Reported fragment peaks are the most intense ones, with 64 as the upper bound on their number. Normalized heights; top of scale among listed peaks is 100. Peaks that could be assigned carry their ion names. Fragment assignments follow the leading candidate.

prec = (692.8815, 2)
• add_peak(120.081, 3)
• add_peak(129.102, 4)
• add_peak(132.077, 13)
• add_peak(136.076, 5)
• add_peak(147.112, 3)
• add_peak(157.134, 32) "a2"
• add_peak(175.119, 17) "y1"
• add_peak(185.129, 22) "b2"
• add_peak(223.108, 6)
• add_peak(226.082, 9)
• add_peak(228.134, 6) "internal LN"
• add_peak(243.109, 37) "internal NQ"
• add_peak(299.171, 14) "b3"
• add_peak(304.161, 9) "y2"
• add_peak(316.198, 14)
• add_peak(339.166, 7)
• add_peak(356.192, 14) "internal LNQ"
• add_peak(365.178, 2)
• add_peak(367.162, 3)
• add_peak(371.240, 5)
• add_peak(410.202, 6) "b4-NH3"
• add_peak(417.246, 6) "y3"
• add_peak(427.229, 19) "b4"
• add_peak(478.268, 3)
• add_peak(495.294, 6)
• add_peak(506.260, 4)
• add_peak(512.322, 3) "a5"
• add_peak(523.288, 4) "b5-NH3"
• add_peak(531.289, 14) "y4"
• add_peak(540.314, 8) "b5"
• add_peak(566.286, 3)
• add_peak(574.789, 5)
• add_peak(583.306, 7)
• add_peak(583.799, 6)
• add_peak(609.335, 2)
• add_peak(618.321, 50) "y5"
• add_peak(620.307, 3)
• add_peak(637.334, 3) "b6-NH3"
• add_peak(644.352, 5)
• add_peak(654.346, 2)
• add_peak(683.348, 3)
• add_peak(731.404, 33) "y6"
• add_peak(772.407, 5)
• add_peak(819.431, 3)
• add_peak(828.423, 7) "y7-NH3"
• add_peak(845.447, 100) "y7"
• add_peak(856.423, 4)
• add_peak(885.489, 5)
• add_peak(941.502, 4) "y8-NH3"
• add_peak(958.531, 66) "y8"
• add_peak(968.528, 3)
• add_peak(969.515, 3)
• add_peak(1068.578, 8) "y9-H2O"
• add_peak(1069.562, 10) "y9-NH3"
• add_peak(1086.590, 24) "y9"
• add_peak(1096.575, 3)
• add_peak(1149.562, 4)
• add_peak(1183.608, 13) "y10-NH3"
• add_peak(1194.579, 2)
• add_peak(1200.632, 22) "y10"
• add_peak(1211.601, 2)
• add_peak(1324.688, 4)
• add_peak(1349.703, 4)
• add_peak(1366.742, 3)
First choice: ALNQLNLSNIER
ID confidence: 0.99
Molecular formula: C58H101N19O20; Calculated mass: 1383.7470 Da; Precursor mass error: +1.0 ppm; Share of listed intensity explained: 77%; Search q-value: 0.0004; Source protein: MATH domain-containing protein (At3g20370, A0A384KW99); Order not fixed by the main ion series: A1-L2

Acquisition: The origin of the sample is Arabidopsis thaliana. Recorded for this sample: strain: Col-0; material: root; treatment: biotin 150 µM, 1 h; extract: streptavidin pull-down of biotinylated proteins. The digestion used trypsin. Acquired on Q Exactive HF. Charge deconvolution was applied to those fragments whose charge was readable.